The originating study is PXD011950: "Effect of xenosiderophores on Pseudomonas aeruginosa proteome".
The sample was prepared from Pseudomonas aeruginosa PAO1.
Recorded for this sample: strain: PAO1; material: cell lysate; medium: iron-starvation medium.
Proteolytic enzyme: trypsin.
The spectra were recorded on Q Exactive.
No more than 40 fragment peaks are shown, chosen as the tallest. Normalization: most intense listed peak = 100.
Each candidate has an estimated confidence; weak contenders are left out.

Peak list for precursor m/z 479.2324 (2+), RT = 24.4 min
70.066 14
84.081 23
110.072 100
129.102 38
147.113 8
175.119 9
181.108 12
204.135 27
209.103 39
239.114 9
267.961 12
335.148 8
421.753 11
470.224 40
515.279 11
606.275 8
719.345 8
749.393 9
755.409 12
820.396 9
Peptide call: HTIAAEC[Carbamidomethyl]R, 99%
Elemental formula: C38H64N14O13S | Monoisotopic mass: 956.4498 Da | Precursor mass error: +0.5 ppm | Backbone bonds with an ion: 5 of 7 | Observed mass: 956.450 Da
Interpreted peaks:
175.119  y1
335.148  y2
606.275  y5
719.345  y6
820.396  y7
239.114  b2
470.224  parent-H2O++
110.072  H immonium